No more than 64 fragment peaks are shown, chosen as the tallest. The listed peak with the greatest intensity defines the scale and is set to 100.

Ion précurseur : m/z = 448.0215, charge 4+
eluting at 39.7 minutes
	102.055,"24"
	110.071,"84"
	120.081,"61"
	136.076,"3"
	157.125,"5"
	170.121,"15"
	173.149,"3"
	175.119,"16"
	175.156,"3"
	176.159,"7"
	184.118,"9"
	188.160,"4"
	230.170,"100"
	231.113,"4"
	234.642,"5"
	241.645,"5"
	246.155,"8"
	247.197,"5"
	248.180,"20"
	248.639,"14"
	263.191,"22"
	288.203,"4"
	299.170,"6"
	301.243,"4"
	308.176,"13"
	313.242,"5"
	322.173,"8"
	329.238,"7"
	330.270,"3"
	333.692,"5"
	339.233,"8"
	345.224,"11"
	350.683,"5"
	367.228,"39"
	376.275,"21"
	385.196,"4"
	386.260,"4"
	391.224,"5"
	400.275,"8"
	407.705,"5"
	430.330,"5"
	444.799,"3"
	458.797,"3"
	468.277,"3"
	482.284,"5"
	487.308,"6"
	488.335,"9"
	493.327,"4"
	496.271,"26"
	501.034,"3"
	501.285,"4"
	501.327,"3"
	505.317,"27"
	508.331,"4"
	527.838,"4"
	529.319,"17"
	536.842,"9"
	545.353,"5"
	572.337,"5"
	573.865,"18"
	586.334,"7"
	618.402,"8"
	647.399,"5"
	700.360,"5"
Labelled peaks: 230.170 cleaved tag, 110.071 immonium H, 120.081 immonium F, 367.228 b_1, 505.317 y_2, 496.271 b_2, 102.055 immonium E, 376.275 y_1, 573.865 y_6^2, 248.639 b_2^2, 488.335 y_4^2, 184.118 b_1^2, 536.842 y_5-NH3^2, 339.233 a_1, 618.402 y_3, 322.173 b_3^2, 586.334 b_6^2, 487.308 y_2-H2O, 350.683 b_4^2, 700.360 b_4, 647.399 y_7^2, 391.224 b_6^3, 545.353 y_5^2, 407.705 b_5^2, 468.277 a_2
ID: [+229.1629]-HEFGNK[+229.1629]IEK[+229.1629]
Confidence: 99%
Modifications: a TMT 6/10/11-plex tag on the N-terminus, a TMT 6/10/11-plex tag on K6 and a TMT 6/10/11-plex tag on K9
Precursor mass error: +3.7 ppm
Explained intensity: 66%
Backbone bonds with an ion: 8 of 8
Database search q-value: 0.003
Specificity: one end was not made by the enzyme

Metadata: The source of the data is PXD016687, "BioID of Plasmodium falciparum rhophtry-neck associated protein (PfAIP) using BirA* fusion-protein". organism=Plasmodium falciparum. Recorded for this sample: material: schizont-infected erythrocytes; genotype: PfAIP-2xFKBP-GFP with mCherry-FRB-BirA* ligase; extract: streptavidin enrichment of biotinylated proteins; method: TMT labelling, nanoLC-MS/MS Q Exactive Plus, positive DDA; mixed samples: rapalog-treated and untreated. Proteins were digested with trypsin.